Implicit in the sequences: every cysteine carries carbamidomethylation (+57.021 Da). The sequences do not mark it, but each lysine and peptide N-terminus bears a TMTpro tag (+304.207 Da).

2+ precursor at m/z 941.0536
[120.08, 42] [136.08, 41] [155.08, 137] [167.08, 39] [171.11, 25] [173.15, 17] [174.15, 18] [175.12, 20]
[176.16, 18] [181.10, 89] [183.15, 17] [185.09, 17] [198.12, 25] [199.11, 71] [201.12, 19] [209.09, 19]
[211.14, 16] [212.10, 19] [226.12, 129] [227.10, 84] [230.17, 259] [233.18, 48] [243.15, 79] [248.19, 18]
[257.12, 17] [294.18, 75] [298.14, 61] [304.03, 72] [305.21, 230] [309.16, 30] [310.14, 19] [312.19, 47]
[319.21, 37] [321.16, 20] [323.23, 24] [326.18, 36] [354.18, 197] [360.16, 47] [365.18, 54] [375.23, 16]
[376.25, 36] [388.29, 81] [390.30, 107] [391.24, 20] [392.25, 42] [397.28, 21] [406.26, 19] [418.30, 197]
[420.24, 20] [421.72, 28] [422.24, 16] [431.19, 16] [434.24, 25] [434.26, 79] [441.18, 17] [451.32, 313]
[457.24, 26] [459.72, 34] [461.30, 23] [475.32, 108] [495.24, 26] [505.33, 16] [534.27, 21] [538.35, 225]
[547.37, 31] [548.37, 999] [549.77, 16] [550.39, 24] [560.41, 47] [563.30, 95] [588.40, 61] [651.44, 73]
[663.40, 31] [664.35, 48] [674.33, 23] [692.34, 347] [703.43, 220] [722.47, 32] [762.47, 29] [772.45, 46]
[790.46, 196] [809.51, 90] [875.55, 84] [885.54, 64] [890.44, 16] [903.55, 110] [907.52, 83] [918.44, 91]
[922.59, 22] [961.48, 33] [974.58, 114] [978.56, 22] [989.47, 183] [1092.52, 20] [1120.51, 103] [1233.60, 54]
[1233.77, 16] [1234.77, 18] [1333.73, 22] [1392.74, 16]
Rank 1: LGLDSLAPFDPK, almost certain, 99%
Explained intensity: 44%; Backbone bonds with an ion: 10 of 11; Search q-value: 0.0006; Protein: Formimidoyltransferase-cyclodeaminase (Ftcd, O88618); Position in protein: 307-318; Taxon: Rattus norvegicus; Neutral mass: 1880.093 Da; Order not shown by the fragments: P8-F9
Matched peaks:
  120.08 immonium F
  305.21 whole tag
  360.16 int. PFD
  390.30 a1+
  418.30 b1+
  431.19 int. APFD
  451.32 y1+
  475.32 b2+
  548.37 y2+
  560.41 a3+
  588.40 b3+
  663.40 y3+
  703.43 b4+
  762.47 a5+
  772.45 b5-H2O+
  790.46 b5+
  875.55 a6+
  885.54 b6-H2O+
  903.55 b6+
  907.52 y5+
  974.58 b7+
  978.56 y6+
  1333.73 b10+

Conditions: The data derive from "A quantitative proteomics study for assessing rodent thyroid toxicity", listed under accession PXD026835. Organism of origin: Rattus norvegicus. Experimental condition: strain: Wistar (RjHan:WI), male; material: liver; fraction: 1. Peptides were produced with trypsin as the protease. The mass spectrometer used was Q Exactive HF, with HCD as the fragmentation method.